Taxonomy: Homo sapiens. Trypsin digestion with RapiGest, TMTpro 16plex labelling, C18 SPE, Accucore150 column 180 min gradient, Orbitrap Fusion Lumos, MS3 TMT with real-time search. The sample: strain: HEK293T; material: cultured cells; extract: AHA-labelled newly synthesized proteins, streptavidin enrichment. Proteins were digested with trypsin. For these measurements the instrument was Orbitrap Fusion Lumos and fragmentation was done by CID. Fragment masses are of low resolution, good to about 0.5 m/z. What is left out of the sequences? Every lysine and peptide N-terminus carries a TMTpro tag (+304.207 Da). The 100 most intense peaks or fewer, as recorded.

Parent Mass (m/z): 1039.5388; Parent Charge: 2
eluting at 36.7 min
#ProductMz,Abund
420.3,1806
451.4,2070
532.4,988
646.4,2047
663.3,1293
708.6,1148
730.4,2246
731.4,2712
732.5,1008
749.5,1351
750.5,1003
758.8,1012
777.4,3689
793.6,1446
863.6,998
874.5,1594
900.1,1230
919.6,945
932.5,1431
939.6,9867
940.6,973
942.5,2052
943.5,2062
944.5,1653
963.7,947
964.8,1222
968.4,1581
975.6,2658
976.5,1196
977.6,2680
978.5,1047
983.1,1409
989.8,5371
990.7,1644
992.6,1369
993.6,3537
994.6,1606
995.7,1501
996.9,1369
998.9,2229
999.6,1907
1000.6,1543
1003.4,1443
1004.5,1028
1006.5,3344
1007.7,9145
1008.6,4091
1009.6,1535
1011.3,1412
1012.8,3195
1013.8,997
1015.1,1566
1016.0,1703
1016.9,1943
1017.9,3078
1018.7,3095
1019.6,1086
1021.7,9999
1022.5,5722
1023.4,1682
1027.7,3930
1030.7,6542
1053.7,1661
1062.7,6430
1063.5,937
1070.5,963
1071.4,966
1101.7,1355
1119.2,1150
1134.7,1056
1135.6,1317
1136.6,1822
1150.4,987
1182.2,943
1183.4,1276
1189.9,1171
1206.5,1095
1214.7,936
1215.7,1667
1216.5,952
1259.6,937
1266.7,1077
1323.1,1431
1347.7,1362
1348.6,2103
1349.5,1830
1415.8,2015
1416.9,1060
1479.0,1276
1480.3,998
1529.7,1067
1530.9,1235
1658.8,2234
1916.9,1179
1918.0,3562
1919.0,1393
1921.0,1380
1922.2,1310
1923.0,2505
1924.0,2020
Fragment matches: no ion series assigned
Best candidate: no reliable match